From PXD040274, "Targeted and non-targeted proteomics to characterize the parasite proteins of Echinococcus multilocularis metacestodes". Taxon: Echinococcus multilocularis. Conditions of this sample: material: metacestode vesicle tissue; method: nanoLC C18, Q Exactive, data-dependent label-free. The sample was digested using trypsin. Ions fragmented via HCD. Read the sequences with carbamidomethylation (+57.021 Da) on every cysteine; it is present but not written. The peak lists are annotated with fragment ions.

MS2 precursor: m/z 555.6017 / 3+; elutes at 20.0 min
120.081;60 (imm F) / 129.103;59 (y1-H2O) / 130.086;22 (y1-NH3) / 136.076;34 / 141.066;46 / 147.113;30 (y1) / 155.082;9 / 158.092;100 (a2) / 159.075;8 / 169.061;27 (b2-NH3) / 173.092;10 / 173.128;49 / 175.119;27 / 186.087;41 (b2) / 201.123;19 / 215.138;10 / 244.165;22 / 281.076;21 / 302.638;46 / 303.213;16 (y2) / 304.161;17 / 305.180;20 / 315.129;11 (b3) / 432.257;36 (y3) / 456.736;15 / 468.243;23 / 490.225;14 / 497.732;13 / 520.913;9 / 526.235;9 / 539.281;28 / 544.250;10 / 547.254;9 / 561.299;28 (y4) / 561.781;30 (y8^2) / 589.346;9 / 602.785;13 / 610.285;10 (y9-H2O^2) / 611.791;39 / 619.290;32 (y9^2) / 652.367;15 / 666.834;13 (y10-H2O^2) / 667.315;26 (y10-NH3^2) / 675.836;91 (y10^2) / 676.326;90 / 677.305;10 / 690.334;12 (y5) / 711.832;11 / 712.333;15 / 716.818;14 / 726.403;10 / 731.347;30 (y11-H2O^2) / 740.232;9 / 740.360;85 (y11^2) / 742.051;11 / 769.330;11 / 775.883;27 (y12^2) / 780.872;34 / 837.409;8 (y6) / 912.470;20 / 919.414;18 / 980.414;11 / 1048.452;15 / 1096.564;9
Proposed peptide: NAELDREFEEERK - 0.99
Chemical formula: C69H109N21O27; Precursor mass error: +1.9 ppm; Bond coverage: 11 of 12; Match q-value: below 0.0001; Measured neutral mass: 1663.783 Da
Likely also present: QGTFHSQQTLAYGTK/3 at m/z 556.28, with 305.180 (y3), 468.243 (y4), 539.281 (y5), 652.367 (y6), 1096.564 (y10)